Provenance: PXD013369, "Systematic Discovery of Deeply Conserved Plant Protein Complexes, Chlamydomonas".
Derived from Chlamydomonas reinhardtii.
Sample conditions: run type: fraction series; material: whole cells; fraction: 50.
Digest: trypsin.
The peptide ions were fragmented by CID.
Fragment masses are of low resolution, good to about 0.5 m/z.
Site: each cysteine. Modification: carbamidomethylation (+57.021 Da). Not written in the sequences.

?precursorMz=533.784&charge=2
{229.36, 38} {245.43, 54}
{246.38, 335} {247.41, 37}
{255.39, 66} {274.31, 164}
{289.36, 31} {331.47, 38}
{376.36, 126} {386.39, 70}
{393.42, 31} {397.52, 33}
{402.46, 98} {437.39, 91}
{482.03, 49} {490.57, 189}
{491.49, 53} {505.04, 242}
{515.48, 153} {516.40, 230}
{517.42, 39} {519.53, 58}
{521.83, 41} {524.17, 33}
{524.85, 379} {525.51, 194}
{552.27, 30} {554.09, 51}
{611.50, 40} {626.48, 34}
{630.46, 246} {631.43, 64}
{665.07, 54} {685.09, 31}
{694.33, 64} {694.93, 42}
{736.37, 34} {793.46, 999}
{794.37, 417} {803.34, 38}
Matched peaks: y(3) +LAK 331.47, y(4) +A 402.46, y(5) +L 515.48, y(6) +D 630.46, y(7) +Y 793.46, y(7)++ 397.52, b(2) +CL 274.31, b(3) +Y 437.39, b(4) +D 552.27, b(6) +LA 736.37, a(2) 246.38, prec-H2O++ 524.85, y(6) iso1 631.43, y(7) iso1 794.37
ID: CLYDLALAK
Match confidence: firm, 99%
Explained intensity: 61%
Bond coverage: 5 of 8
Source protein: Uncharacterized protein (CHLRE_03g191150v5, A8IRX8)
Neutral mass: 1065.553 Da
Residues the ladder does not order: C1-L2, L7-K9